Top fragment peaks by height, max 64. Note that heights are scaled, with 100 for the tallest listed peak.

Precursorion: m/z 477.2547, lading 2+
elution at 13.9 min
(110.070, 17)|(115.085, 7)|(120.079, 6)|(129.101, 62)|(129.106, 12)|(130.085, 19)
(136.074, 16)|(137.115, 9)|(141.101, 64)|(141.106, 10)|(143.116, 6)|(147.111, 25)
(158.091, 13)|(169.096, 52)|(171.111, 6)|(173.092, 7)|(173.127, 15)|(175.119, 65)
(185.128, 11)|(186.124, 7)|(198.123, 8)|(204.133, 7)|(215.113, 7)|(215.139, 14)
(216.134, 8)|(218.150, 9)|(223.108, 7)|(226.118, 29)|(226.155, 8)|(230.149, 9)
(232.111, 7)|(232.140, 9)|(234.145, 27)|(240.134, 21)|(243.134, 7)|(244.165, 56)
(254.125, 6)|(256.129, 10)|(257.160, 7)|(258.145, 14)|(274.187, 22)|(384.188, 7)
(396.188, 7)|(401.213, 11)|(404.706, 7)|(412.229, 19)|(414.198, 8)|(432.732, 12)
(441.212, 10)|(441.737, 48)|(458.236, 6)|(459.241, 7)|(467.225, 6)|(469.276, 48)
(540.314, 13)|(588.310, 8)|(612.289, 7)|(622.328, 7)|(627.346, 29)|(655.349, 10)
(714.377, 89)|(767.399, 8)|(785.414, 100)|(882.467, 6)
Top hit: APASSAPQPK, probability 99%
PTMs: none
Formula: C41H68N12O14
Precursor error: -3.1 ppm
Explained intensity: 61%
Bonds covered: 8 of 9
From protein: Leucine-rich repeat-containing protein 41 (LRRC41, Q15345)
Protein positions: 377-386
Species: Homo sapiens
Stretches of unproven order: P7-Q8
Fragment assignments: y_8 785.414, y_7 714.377, a_2 141.101, y_1-H2O 129.101, y_2 244.165, b_2 169.096, y_4 469.276, y_9^2 441.737, int. PQ 226.118, y_6 627.346, y_1 147.111, b_3 240.134, y_1-NH3 130.085, y_5 540.314, y_9-H2O^2 432.732, int. PAS 256.129, int. PQ-CO 198.123, y_2-H2O 226.155, b_5 414.198, y_8-H2O 767.399, b_5-H2O 396.188, int. SAPQ 384.188, b_6-H2O 467.225, y_9 882.467

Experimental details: Sample organism: Homo sapiens. Experimental condition: clinical group: histologically normal; time: adult; material: B cells; extract: SDS-PAGE gel protein fractionation; method: gel fractionation, LTQ Orbitrap Elite; fraction: 11. The enzyme used for digestion was trypsin. Method used for fragmentation: HCD.